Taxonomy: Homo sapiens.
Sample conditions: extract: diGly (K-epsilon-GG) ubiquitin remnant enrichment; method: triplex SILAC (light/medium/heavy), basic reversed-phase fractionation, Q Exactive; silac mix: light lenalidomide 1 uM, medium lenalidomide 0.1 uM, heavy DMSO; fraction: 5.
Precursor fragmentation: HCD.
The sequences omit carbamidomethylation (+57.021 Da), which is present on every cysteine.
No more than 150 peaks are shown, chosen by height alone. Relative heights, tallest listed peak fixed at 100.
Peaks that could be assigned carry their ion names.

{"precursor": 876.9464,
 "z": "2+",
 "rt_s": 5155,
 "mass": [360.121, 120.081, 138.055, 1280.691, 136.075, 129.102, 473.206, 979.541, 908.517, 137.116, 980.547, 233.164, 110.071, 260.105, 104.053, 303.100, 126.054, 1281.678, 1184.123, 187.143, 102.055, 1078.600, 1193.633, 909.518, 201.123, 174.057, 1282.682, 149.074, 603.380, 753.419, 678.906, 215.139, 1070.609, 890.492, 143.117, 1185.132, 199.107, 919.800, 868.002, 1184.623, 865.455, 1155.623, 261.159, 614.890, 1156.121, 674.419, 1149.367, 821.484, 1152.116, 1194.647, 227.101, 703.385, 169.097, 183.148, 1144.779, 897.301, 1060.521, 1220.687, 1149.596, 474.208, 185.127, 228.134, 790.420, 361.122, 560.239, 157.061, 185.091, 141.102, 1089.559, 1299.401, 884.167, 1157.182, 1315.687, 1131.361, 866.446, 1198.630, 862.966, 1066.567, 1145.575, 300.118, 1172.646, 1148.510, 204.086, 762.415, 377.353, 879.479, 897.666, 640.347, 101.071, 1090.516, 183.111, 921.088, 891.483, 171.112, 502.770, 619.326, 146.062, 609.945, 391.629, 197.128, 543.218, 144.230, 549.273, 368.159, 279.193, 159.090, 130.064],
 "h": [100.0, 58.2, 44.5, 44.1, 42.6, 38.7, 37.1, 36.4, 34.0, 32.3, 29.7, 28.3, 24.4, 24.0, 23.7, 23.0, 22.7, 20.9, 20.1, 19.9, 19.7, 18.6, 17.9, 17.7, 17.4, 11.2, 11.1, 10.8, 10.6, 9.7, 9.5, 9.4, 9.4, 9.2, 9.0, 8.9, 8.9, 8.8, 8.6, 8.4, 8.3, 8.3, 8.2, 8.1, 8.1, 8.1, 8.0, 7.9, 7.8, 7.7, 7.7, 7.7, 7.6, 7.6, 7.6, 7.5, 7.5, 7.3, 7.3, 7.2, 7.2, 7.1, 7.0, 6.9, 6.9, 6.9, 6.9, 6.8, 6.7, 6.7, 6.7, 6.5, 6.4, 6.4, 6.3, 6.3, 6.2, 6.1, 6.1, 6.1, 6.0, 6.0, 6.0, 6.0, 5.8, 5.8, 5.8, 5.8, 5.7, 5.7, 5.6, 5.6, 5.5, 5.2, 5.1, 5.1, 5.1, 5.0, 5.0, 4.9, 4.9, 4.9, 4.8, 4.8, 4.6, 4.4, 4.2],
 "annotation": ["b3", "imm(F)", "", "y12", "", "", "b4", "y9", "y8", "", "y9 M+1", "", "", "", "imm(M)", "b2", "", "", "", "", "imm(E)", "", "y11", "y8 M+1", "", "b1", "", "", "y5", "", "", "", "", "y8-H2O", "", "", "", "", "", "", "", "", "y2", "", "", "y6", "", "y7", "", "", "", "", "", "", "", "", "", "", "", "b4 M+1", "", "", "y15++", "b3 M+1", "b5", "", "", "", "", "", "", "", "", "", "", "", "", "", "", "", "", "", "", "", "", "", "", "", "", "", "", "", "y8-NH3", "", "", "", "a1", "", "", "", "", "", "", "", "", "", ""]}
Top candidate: (ac)-MEGLSDVASFATKLKN, confident, 99%
Chemical formula: C76H125N19O26S; Error: +1.1 ppm; Share of listed intensity explained: 39%; Precursor neutral mass: 1751.878 Da